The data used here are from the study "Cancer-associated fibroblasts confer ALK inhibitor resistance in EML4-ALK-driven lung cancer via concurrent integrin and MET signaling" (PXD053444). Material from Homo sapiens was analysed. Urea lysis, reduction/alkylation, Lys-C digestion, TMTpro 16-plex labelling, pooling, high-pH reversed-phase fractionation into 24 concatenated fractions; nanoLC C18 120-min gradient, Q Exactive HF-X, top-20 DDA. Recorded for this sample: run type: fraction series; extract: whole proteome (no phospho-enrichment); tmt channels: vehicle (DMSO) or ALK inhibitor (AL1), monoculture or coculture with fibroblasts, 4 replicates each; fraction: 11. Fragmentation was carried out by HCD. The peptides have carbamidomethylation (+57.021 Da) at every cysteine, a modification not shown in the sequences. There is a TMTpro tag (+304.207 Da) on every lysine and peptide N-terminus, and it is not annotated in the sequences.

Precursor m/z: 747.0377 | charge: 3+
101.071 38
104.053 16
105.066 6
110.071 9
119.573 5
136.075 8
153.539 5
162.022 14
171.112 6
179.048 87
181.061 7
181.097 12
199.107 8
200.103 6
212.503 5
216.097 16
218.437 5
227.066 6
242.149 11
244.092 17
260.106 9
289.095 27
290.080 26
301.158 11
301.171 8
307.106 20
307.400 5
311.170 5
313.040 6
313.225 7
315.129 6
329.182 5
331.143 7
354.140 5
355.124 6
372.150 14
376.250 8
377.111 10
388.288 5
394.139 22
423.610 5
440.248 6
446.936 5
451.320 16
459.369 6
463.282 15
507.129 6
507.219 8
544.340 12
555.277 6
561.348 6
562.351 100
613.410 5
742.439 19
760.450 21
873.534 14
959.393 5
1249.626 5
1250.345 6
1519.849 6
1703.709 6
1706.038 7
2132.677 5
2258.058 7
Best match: ASVPTIQDQASAMQLSQC (high)
Molecular formula: C86[13C]7H156N24[15N]2O33S2 | Monoisotopic mass: 2238.0945 Da | Precursor error: -1.4 ppm | Intensity explained: 72% | Bond coverage: 9 of 17 | Observed mass: 2238.091 Da | Termini: one end was not made by the enzyme | Residues the ladder does not order: P4-T5, Q7-Q14
Marked peaks: 179.048 y1+, 307.106 y2+, 394.139 y3+, 507.219 y4+, 376.250 b1+, 463.282 b2+, 562.351 b3+, 760.450 b5+, 873.534 b6+, 289.095 y2-H2O+, 290.080 y2-NH3+, 377.111 y3-NH3+, 544.340 b3-H2O+, 742.439 b5-H2O+, 171.112 internal PT-CO, 181.097 internal PT-H2O, 199.107 internal PT, 200.103 internal QA, 216.097 internal SQ, 242.149 internal IQ, 244.092 internal QD, 260.106 internal MQ, 311.170 internal QLS-H2O, 315.129 internal DQA, 329.182 internal QLS, 331.143 internal AMQ, 372.150 internal QDQ, 440.248 internal PTIQ, 555.277 internal PTIQD, 101.071 imm. Q, 104.053 imm. M